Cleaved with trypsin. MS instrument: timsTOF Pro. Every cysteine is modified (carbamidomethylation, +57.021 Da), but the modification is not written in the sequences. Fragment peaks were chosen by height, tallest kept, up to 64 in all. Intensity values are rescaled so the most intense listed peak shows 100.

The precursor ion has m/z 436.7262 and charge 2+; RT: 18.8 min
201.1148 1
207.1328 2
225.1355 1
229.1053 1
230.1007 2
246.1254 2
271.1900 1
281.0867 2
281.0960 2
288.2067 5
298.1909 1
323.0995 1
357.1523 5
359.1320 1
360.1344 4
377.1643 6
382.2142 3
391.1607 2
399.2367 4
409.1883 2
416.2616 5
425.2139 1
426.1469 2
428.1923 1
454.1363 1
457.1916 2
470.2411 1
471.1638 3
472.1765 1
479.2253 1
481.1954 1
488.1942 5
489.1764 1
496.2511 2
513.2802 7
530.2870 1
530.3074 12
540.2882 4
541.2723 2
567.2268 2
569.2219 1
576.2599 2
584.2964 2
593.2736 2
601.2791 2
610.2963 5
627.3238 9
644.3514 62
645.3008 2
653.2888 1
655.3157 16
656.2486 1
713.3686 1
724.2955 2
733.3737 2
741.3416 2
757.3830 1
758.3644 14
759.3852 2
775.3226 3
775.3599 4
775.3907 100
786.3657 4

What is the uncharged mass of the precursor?
871.438 Da, found by subtracting 1.00728 from the m/z and multiplying the difference by 2.

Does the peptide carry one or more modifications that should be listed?
Modifications to report: none.

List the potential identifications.
PMNNQIR
Confidence: 99%

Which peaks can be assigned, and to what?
[(229.1053, "b2"), (288.2067, "y2"), (357.1523, "int. NNQ"), (360.1344, "int. MNN"), (399.2367, "y3-NH3"), (416.2616, "y3"), (457.1916, "b4"), (470.2411, "int. NNQI"), (488.1942, "int. MNNQ"), (513.2802, "y4-NH3"), (530.3074, "y4"), (567.2268, "b5-H2O"), (627.3238, "y5-NH3"), (644.3514, "y5"), (758.3644, "y6-NH3"), (775.3907, "y6")]